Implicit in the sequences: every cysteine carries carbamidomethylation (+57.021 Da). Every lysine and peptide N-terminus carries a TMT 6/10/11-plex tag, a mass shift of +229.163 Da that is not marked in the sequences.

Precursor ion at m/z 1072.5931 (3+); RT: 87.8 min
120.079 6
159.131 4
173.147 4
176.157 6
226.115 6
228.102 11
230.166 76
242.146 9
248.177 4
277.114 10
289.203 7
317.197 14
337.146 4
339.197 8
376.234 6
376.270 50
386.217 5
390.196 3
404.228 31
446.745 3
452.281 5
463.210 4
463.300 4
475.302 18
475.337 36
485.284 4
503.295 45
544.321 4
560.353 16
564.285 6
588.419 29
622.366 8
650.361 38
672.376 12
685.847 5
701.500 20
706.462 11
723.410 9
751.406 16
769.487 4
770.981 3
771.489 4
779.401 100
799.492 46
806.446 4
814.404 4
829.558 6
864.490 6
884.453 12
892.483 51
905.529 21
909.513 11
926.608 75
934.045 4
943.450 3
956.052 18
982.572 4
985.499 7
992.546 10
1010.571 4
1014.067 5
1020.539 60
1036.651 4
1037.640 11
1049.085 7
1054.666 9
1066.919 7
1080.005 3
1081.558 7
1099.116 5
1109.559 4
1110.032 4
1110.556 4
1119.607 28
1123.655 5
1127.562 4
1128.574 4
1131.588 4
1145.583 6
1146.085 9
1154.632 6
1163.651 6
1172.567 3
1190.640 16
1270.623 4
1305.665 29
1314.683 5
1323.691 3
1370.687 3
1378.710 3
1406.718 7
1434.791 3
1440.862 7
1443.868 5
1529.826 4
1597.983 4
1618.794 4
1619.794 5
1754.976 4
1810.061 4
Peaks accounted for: 120.079 is Imm-F, 226.115 is int. QP, 230.166 is cleaved tag, 242.146 is int. LQ, 277.114 is int. FE, 289.203 is a1, 317.197 is b1, 339.197 is int. PQL, 376.234 is a2, 376.270 is y1, 386.217 is b2-H2O, 390.196 is int. FEL, 404.228 is b2, 452.281 is int. PQLI, 463.210 is int. SVFE, 475.302 is a3, 475.337 is y2, 485.284 is b3-H2O, 503.295 is b3, 544.321 is int. GEK, 588.419 is y3, 622.366 is a4, 650.361 is b4, 672.376 is int. GEKQ, 701.500 is y4, 706.462 is y8^2, 751.406 is a5, 770.981 is y9^2, 771.489 is y9^2 iso1, 779.401 is b5, 799.492 is y10^2, 829.558 is y5, 864.490 is a6, 884.453 is int. PDGEKQ, 892.483 is b6, 905.529 is y12^2, 926.608 is y6, 956.052 is y13^2, 992.546 is a7, 1020.539 is b7, 1037.640 is y7-NH3, 1049.085 is y15^2, 1054.666 is y7, 1066.919 is precursor-NH3^3, 1081.558 is b16^2, 1119.607 is b8, 1145.583 is b17^2, 1146.085 is b17^2 iso1, 1190.640 is b9, 1305.665 is b10, 1314.683 is b20^2, 1406.718 is b11, 1597.983 is y10, 1618.794 is b13, 1619.794 is b13 iso1, 1810.061 is y12
Call: SSVFELQVADTPDGEKQPQLIVK (confidence 0.99)
Modifications: only the fixed ones
Cleavages seen: 21 of 22
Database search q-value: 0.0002
Protein match: Protocadherin 7 (Pcdh7, A0A0A6YY83)
Measured neutral mass: 3214.757 Da
Order not fixed by the main ion series: P12-D13

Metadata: Source species: Mus musculus. The sample: run type: fraction series; material: striatum; mixed conditions: vehicle + L-dopa and sitagliptin + L-dopa; fraction: fraction 05. Enzyme used for proteolysis: trypsin. Instrument: Orbitrap Exploris 240 (fragmentation by HCD).